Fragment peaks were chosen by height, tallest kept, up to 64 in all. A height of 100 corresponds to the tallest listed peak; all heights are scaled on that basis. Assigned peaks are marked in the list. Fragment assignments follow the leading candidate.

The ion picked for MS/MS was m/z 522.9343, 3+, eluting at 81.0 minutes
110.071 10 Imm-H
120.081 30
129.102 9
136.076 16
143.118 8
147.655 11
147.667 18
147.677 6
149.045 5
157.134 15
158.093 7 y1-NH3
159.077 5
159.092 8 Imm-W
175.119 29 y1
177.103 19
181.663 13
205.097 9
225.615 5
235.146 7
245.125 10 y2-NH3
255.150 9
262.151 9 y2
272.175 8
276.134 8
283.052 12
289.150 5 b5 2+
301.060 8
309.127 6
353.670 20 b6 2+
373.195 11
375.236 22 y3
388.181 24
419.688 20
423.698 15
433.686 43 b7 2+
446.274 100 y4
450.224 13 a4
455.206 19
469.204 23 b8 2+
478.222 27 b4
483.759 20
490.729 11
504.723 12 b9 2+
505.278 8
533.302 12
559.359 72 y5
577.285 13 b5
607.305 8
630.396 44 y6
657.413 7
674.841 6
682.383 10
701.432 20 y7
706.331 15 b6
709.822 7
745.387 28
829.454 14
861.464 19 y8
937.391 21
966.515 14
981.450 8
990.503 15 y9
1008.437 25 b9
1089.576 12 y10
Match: PGWHVEC[+57.0215]AAIALSR - 99%
Mods: carbamidomethylation on C7 | Theoretical neutral mass: 1565.7773 Da | Cleavages seen: 10 of 13 | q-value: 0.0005 | Source protein: L-cysteine:1D-myo-inositol 2-amino-2-deoxy-alpha-D-glucopyranoside ligase (mshC, P9WJM9) | Protein positions: 227-240 | Protein's organism: Mycobacterium tuberculosis | Observed mass: 1565.781 Da

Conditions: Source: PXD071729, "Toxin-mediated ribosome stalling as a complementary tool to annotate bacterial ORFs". Material from Mycobacterium tuberculosis H37Rv was analysed. Digestion enzyme: trypsin. Which instrument? Orbitrap Eclipse.